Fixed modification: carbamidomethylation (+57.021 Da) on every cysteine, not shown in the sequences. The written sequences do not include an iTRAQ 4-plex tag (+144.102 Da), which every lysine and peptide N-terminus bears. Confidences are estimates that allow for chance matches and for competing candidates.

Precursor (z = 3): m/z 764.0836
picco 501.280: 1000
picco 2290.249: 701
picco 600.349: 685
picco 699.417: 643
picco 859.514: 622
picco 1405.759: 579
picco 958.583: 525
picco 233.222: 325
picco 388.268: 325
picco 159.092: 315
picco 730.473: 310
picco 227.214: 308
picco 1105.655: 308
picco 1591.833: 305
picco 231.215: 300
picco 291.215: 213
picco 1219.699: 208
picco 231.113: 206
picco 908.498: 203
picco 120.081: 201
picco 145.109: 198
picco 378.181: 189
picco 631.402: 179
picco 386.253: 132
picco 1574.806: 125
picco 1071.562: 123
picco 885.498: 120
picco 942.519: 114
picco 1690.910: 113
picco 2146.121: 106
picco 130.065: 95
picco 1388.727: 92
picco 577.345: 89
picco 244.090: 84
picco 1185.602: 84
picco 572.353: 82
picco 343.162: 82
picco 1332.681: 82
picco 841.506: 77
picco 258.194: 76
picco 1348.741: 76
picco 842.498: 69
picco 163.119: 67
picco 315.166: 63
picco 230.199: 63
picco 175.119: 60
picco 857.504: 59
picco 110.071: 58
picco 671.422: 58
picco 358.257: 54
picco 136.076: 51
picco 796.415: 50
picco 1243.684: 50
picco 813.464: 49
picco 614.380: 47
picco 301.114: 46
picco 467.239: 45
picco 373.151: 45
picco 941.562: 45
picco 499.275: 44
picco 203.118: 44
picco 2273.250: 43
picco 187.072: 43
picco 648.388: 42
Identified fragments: imm. F at 120.081 | intact tag at 145.109 | imm. W at 159.092 | internal AD at 187.072 | a1 at 230.199 | b1 at 258.194 | y1 at 291.215 | internal GEN at 301.114 | internal GADV at 343.162 | a3 at 358.257 | internal WGE at 373.151 | b3 at 386.253 | y2 at 388.268 | b4 at 501.280 | a5 at 572.353 | b5 at 600.349 | y4-NH3 at 614.380 | y4 at 631.402 | a6 at 671.422 | b6 at 699.417 | y5 at 730.473 | y12(2+) at 796.415 | y6-H2O at 841.506 | a7 at 857.504 | y6 at 859.514 | b7 at 885.498 | y7-NH3 at 941.562 | b8 at 942.519 | y7 at 958.583 | b9 at 1071.562 | y8 at 1105.655 | b10 at 1185.602 | y9 at 1219.699 | b11 at 1332.681 | y10 at 1348.741 | y11-NH3 at 1388.727 | y11 at 1405.759 | y12-NH3 at 1574.806 | y12 at 1591.833 | y13 at 1690.910 | precursor at 2290.249
Top candidate: IGADVVWGENFVEVSRPK - 99%
PTMs: only the fixed ones; Molecular formula: C99[13C]6H164N26[15N]2O29; Calculated mass: 2289.2361 Da; Intensity explained: 78%; Backbone bonds with an ion: 15 of 17; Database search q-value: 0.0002; Protein: 3-phosphoshikimate 1-carboxyvinyltransferase (aroA, Q5F889); Protein positions: 284-301; Protein's organism: Neisseria gonorrhoeae; Order not fixed by the main ion series: G2-A3, S15-R16

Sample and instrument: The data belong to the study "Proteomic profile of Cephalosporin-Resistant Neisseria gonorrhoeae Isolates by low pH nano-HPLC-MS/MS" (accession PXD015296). The origin of the sample is Neisseria gonorrhoeae. The sample: material: cells; medium: GC agar; time: 20 h growth; extract: whole-cell lysate, tryptic peptides; itraq channels: reference strain ATCC 49226 (114) and three cephalosporin-resistant clinical isolates (115, 116, 117). Enzyme: trypsin. The measurements were made on Q Exactive.